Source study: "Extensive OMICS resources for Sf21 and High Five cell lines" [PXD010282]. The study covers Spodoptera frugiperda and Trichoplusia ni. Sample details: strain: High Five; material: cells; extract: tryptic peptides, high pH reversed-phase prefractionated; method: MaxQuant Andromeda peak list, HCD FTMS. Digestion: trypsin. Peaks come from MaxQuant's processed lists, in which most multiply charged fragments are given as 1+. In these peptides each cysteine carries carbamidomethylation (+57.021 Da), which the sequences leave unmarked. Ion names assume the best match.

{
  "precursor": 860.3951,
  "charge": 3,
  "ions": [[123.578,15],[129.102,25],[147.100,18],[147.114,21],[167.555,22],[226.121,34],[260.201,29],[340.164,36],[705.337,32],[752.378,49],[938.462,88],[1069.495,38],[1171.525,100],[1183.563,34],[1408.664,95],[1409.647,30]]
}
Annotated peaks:
| m/z | ion |
|---|---|
| 147.114 | y1 |
| 260.201 | y2 |
| 752.378 | y6 |
| 938.462 | y7 |
| 1069.495 | y8 |
| 1183.563 | y9 |
| 1408.664 | y11 |
| 1171.525 | b12 |
| 129.102 | y1-H2O |
| 226.121 | b2-H2O |
| 340.164 | int. PQN |
Peptide: KDQPAAEGSSEAPQNMWSEEFIK, good
Mods: none; Formula: C111H167N29O40S; Calculated mass: 2578.1646 Da; Share of listed intensity explained: 82%; Source protein: Peroxin-19 (LOC113502380, A0A7E5WH76); Taxon: Trichoplusia ni; Observed mass: 2578.163 Da; Stretches of unproven order: K1-A12, P13-Q14, S18-F21